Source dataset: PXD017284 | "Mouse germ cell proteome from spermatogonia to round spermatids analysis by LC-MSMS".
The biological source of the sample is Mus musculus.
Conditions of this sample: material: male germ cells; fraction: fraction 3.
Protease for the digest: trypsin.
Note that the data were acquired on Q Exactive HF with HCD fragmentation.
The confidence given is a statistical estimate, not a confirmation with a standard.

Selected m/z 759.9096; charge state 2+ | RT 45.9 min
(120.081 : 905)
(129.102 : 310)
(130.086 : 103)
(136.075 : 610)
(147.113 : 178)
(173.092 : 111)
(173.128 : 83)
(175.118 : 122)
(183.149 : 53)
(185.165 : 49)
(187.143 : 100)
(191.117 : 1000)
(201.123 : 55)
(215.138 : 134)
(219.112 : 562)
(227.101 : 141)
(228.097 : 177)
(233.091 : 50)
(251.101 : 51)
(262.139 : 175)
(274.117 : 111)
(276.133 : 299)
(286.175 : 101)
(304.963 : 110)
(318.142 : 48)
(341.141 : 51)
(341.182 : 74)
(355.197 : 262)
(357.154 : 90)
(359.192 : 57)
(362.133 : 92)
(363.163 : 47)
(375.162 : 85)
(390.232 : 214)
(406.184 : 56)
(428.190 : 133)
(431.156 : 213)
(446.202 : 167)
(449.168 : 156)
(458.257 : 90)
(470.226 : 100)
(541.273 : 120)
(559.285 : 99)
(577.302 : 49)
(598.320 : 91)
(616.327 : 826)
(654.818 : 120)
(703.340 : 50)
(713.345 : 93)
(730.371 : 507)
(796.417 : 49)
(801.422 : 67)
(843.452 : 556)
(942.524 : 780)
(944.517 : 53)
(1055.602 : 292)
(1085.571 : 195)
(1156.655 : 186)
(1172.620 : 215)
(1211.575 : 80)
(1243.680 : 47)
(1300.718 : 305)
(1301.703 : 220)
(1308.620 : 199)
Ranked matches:
#1 AFGSTIVINPEKDK (prob. 0.99)
PTMs: none
Formula: C68H111N17O22
Calculated monoisotopic mass: 1517.8090 Da
Intensity explained: 67%
Cleavages seen: 11 of 13
Source protein: Cullin-4B (Cul4b, A2A432)
Protein positions: 557-570
Species: Mus musculus
Ion assignments: a2 (191.12), F immonium (120.08), y5 (616.33), y8 (942.52), b2 (219.11), y7 (843.45), y6 (730.37), y1-H2O (129.10), y12 (1300.72), b3 (276.13), y9 (1055.60), int(PEK) (355.20), y3 (390.23), y10 (1156.66), y1 (147.11), y2 (262.14), b5-H2O (446.20), int(PE) (227.10), int(TI) (215.14), y1-NH3 (130.09), int(PEKD) (470.23), int(TI-CO) (187.14), b6-H2O (559.29), y6-NH3 (713.35), y5-H2O (598.32), int(GSTI) (359.19), b6 (577.30), y11 (1243.68), b4 (363.16)